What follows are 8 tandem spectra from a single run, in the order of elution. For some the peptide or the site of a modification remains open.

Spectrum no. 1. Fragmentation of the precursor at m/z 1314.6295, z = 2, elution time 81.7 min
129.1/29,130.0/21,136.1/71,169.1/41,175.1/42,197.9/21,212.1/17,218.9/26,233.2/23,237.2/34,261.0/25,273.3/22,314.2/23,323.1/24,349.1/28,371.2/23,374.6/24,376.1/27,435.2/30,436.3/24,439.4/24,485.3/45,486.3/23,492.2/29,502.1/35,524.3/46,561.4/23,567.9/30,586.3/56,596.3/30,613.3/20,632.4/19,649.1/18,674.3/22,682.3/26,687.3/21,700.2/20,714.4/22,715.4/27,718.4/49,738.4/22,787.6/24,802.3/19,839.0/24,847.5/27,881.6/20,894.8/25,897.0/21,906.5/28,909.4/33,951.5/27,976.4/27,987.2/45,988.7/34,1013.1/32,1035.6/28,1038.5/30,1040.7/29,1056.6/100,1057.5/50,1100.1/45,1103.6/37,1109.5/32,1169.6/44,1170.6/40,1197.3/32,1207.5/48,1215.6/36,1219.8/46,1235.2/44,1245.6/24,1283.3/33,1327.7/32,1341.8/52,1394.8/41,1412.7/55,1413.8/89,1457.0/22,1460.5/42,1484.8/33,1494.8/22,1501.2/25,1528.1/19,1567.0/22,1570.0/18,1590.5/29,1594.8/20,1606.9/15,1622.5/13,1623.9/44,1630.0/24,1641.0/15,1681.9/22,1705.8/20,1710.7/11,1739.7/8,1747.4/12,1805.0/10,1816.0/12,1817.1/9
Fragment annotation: 261.0: y(2), 376.1: y(3), 718.4: y(6), 1056.6: y(9), 1412.7: y(12), 485.3: b(4), 613.3: b(5), 700.2: b(6), 1215.6: b(11), 129.1: y(1)-H2O, 1038.5: y(9)-H2O, 596.3: b(5)-NH3, 682.3: b(6)-H2O, 237.2: a(2), 1057.5: y(9) 13C
Best candidate: YTYGQSSMSPLPQMPIQTLQDNK as its M+1 isotope
How sure: 85%
Runners-up: YTYGQSSMSPLPQMPIQ[+0.9840]TLQDNK (10%)
Deamidation and a 13C precursor both add about 1 Da.
Share of listed intensity explained: 19%
From protein: Forkhead box protein O1 (FOXO1, Q12778)
Protein's organism: Homo sapiens

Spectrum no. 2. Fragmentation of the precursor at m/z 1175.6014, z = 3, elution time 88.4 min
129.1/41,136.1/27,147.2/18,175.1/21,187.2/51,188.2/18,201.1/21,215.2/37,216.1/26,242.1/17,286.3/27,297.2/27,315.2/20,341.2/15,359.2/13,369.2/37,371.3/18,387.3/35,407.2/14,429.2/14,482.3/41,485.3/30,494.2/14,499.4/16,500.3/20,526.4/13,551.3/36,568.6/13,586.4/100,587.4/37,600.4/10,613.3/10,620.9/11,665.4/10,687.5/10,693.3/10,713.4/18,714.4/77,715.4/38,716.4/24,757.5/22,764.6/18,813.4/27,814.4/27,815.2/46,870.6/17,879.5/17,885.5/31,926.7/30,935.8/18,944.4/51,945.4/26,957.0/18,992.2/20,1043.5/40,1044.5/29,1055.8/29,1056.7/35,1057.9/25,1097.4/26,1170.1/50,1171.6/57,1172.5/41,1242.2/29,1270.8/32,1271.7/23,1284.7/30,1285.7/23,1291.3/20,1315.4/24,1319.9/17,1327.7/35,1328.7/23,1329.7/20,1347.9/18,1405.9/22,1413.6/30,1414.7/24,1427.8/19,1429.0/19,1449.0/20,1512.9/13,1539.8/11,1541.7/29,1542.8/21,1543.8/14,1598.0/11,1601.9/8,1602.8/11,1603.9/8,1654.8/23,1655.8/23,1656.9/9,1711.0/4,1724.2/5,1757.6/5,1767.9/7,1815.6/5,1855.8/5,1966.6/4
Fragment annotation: 147.2: y(1), 407.2: y(3), 494.2: y(4), 551.3: y(5), 714.4: y(6), 815.2: y(7), 944.4: y(8), 1043.5: y(9), 1171.6: y(10), 586.4: y(10)^2+, 1284.7: y(11), 1413.6: y(12), 1541.7: y(13), 1654.8: y(14), 1767.9: y(15), 215.2: b(2), 286.3: b(3), 387.3: b(4), 500.3: b(5), 757.5: b(7), 885.5: b(8), 879.5: b(17)^2+, 1056.7: b(20)^2+, 1291.3: b(24)^2+, 129.1: y(1)-H2O, 369.2: b(4)-H2O, 482.3: b(5)-H2O, 870.6: b(17)-H2O^2+, 187.2: a(2), 600.4: a(6), 136.1: imm Y, 715.4: y(6) 13C, 945.4: y(8) 13C, 1044.5: y(9) 13C, 1285.7: y(11) 13C, 1414.7: y(12) 13C, 1542.8: y(13) 13C
Best candidate: TLATIKEQN[+0.9840]GDVKEAASILQELQVETYGSMEK
How sure: 70%
Runners-up: TLATIKEQNGDVKEAASILQELQVETYGSMEK as its M+1 isotope (15%)
Deamidation and a 13C precursor both add about 1 Da.
From protein: 26S proteasome non-ATPase regulatory subunit 12 (PSMD12, O00232)
Protein's organism: Homo sapiens

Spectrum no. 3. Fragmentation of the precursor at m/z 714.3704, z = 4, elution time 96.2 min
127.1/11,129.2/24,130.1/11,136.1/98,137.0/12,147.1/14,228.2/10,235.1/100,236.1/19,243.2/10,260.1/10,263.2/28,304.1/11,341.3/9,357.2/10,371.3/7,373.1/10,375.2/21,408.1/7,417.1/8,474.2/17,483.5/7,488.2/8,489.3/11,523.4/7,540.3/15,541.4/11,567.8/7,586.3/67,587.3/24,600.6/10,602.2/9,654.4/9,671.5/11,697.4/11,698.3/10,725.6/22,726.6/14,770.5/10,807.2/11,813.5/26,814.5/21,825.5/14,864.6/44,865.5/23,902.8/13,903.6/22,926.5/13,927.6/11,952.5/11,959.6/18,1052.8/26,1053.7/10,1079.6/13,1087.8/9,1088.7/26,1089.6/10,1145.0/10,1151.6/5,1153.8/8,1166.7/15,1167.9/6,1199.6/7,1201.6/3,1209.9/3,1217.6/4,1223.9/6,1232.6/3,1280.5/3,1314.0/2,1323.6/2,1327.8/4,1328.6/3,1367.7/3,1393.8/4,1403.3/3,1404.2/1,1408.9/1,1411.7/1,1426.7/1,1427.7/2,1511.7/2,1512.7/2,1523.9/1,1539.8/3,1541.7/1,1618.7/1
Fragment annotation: 147.1: y(1), 260.1: y(2), 373.1: y(3), 952.5: y(8), 1209.9: y(10), 1367.7: y(12), 1539.8: y(14), 902.8: y(16)^2+, 959.6: y(17)^2+, 1052.8: y(18)^2+, 1145.0: y(20)^2+, 807.2: y(21)^3+, 864.6: y(23)^3+, 263.2: b(2), 243.2: y(2)-NH3, 825.5: y(15)-H2O^2+, 417.1: b(4)-H2O, 235.1: a(2), 770.5: y(14)^2+ or b(14)-H2O^2+, 136.1: imm Y
Best candidate: YVGDMLAWLHQATASEKEHLEALLK as its M+1 isotope
How sure: 98%
Share of listed intensity explained: 39%
From protein: Conserved oligomeric Golgi complex subunit 6 (COG6, Q9Y2V7)
Protein's organism: Homo sapiens

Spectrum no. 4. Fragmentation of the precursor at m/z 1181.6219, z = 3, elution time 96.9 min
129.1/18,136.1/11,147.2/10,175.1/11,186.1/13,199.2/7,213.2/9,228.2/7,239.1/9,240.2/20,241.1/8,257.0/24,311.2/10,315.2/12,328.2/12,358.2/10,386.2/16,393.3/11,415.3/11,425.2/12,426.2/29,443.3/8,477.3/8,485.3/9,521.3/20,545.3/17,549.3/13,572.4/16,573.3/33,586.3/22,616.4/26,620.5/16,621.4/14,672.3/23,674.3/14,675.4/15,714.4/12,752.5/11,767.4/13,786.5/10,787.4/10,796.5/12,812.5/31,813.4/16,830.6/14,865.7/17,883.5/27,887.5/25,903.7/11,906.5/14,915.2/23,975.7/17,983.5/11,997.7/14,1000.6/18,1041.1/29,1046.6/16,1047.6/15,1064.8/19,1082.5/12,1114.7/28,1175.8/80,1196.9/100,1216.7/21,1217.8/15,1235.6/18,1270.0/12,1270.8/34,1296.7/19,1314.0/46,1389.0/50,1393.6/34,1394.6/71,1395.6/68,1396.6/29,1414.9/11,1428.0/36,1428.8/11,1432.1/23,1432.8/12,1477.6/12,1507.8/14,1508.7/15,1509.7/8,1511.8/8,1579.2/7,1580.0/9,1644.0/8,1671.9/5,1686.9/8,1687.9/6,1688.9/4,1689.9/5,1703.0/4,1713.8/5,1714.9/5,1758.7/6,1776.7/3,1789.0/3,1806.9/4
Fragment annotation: 147.2: y(1), 393.3: y(3), 521.3: y(4), 620.5: y(5), 830.6: y(7), 887.5: y(8), 1000.6: y(9), 1216.7: y(11), 1414.9: y(13), 1296.7: y(24)^2+, 1389.0: y(26)^2+, 1579.2: y(29)^2+, 1644.0: y(30)^2+, 186.1: b(2), 257.0: b(3), 386.2: b(4), 549.3: b(5), 767.4: b(7), 1235.6: b(12), 865.7: b(16)^2+, 915.2: b(17)^2+, 1114.7: b(21)^2+, 1511.8: b(29)^2+, 228.2: y(2)-H2O, 812.5: y(7)-H2O, 983.5: y(9)-NH3, 239.1: b(3)-H2O, 240.2: b(3)-NH3, 1689.9: b(32)-H2O^2+, 129.1: y(1)-H2O or b(3)^2+, 1175.8: precursor-H2O^3+, 136.1: imm Y, 813.4: y(7)-H2O 13C, 1217.8: y(11) 13C
Best candidate: ANAEYMSPSGKVPFIHVGN[+0.9840]QVVSELGPIVQFVK
How sure: 50%
Runners-up: ANAEYMSPSGKVPFIHVGNQ[+0.9840]VVSELGPIVQFVK (40%)
Too few site-determining ions to place the modification firmly.
From protein: Metaxin-2 (MTX2, O75431)
Protein's organism: Homo sapiens

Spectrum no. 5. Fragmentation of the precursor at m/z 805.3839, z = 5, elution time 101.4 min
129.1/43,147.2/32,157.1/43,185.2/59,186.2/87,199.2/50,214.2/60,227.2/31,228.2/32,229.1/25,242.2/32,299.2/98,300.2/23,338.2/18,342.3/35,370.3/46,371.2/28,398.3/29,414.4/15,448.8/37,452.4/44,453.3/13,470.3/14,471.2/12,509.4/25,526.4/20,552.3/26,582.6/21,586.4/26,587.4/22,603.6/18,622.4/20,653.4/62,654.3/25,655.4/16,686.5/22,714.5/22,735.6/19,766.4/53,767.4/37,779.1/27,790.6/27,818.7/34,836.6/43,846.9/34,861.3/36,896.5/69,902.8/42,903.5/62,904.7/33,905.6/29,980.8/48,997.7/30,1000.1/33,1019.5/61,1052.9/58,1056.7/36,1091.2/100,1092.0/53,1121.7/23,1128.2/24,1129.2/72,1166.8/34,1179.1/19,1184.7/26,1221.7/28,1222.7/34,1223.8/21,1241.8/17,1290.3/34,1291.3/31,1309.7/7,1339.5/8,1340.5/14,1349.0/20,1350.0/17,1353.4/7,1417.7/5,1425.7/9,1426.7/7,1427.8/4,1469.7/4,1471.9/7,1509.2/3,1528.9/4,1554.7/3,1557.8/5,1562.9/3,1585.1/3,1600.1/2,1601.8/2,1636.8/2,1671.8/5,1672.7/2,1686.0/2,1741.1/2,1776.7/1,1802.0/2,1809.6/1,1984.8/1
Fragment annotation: 147.2: y(1), 552.3: y(6), 653.4: y(7), 766.4: y(8), 903.5: y(9), 452.4: y(9)^2+, 582.6: y(11)^2+, 1425.7: y(13), 779.1: y(14)^2+, 1671.8: y(15), 836.6: y(15)^2+, 1000.1: y(18)^2+, 1056.7: y(19)^2+, 1221.7: y(23)^2+, 1290.3: y(24)^2+, 1339.5: y(25)^2+, 980.8: y(28)^3+, 1052.9: y(30)^3+, 1091.2: y(31)^3+, 185.2: b(2), 299.2: b(3), 398.3: b(4), 526.4: b(5), 129.1: y(1)-H2O, 509.4: b(5)-NH3, 622.4: b(6)-NH3, 1562.9: b(15)-H2O, 157.1: a(2), 654.3: y(7) 13C, 904.7: y(9) 13C, 1426.7: y(13) 13C, 1672.7: y(15) 13C
Best candidate: LANVQLLDTDGGFVHSDGAISCHDMFDFLHLTGGGYAK as its M+1 isotope
How sure: 90%
From protein: Platelet-activating factor acetylhydrolase IB subunit alpha2 (PAFAH1B2, P68402)
Protein's organism: Homo sapiens

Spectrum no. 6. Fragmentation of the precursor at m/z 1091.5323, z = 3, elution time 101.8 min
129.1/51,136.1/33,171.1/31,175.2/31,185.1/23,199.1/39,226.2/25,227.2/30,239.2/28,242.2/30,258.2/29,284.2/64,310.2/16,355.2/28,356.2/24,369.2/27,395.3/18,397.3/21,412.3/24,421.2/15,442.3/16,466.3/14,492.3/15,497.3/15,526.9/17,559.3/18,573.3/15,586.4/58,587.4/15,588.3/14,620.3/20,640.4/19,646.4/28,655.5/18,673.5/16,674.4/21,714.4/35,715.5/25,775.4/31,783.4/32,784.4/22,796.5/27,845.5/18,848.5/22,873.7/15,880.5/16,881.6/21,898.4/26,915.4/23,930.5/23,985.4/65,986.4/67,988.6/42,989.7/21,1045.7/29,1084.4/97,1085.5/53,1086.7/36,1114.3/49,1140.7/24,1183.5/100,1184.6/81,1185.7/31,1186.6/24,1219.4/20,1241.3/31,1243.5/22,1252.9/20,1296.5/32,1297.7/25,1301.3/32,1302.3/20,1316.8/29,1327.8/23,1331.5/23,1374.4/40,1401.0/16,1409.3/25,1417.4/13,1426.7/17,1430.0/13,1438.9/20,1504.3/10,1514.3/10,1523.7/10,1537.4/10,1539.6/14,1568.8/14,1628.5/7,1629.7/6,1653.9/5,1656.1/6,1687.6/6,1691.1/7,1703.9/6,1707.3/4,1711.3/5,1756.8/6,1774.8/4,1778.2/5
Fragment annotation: 175.2: y(1), 421.2: y(3), 620.3: y(5), 783.4: y(6), 898.4: y(7), 985.4: y(8), 1084.4: y(9), 1183.5: y(10), 1296.5: y(11), 1653.9: y(14), 1374.4: y(24)^2+, 171.1: b(2), 284.2: b(3), 397.3: b(4), 199.1: b(4)^2+, 775.4: b(7), 988.6: b(18)^2+, 1426.7: b(26)^2+, 655.5: b(6)-NH3, 915.4: b(17)-H2O^2+, 1417.4: b(26)-H2O^2+, 136.1: imm Y, 1085.5: y(9) 13C, 1184.6: y(10) 13C, 1297.7: y(11) 13C
Best candidate: IGLIQFCLSAPKTDMDNQIVVSDYAQMDR as its M+1 isotope
How sure: 45%
Runners-up: IGLIQFCLSAPKTDMDN[+0.9840]QIVVSDYAQMDR (30%); IGLIQFCLSAPKTDMDNQ[+0.9840]IVVSDYAQMDR (10%)
Deamidation and a 13C precursor both add about 1 Da.
From protein: T-complex protein 1 subunit delta (CCT4, P50991)
Protein's organism: Homo sapiens

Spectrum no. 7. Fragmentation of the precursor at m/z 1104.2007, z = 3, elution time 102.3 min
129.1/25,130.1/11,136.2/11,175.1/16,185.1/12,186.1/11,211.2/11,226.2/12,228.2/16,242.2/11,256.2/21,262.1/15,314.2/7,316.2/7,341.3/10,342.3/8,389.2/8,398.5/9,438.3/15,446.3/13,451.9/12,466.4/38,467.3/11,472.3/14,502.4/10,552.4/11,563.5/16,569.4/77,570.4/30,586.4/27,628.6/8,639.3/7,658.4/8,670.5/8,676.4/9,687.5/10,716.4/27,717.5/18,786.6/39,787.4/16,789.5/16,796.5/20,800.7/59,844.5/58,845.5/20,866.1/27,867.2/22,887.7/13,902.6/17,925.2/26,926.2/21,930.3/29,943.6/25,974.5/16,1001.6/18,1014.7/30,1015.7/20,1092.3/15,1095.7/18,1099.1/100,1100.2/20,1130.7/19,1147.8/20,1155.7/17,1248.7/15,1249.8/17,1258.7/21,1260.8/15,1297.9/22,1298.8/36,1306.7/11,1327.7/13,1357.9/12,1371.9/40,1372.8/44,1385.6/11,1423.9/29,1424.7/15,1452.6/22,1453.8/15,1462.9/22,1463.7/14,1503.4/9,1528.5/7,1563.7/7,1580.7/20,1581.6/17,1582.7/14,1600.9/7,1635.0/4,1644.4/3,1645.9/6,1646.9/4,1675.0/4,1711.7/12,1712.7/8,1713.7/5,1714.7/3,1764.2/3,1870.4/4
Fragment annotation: no ion series assigned
Best candidate: unidentified

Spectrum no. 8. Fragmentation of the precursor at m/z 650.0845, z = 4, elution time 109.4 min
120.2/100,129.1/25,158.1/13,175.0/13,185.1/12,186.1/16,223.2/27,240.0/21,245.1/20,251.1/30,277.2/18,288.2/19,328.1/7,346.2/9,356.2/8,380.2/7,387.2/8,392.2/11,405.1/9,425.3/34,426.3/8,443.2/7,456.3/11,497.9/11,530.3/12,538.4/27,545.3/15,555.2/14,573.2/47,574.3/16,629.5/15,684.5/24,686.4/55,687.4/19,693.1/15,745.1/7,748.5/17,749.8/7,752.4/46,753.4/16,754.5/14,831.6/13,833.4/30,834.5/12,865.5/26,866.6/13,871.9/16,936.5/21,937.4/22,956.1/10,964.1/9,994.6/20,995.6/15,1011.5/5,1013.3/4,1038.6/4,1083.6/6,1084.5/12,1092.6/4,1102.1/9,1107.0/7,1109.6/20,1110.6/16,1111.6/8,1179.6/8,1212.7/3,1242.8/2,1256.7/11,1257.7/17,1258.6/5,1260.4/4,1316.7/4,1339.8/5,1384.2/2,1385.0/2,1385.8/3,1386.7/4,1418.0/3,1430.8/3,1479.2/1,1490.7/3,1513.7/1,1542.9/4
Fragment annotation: 175.0: y(1), 288.2: y(2), 425.3: y(3), 538.4: y(4), 752.4: y(6), 865.5: y(7), 994.6: y(8), 497.9: y(8)^2+, 1109.6: y(9), 1256.7: y(10), 693.1: y(11)^2+, 1513.7: y(12), 956.1: y(15)^2+, 573.2: b(5), 686.4: b(6), 833.4: b(7), 936.5: b(8), 1083.6: b(9), 1212.7: b(10), 158.1: y(1)-NH3, 1092.6: y(9)-NH3, 748.5: y(12)-H2O^2+, 328.1: b(3)-NH3, 545.3: a(5), 555.2: b(5)-H2O or y(9)^2+, 120.2: imm F, 426.3: y(3) 13C, 574.3: b(5) 13C, 687.4: b(6) 13C, 753.4: y(6) 13C, 834.5: b(7) 13C, 995.6: y(8) 13C, 1110.6: y(9) 13C
Best candidate: KDTEVLFCFEQFDELTLLHLR as its M+1 isotope
How sure: 90%
From protein: Heat shock protein 75 kDa, mitochondrial (TRAP1, Q12931)
Protein's organism: Homo sapiens

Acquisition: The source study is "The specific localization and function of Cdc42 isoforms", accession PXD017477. Sample: Homo sapiens. Experimental condition: strain: HEK; material: cell lysate; extract: GFP-Trap immunoprecipitation, on-bead trypsin/LysC digest; time: 2 days after transfection. Proteins were subjected to digestion with trypsin. Spectra from Orbitrap Fusion, fragmentation method HCD. Fragment masses are of low resolution, good to about 0.5 m/z.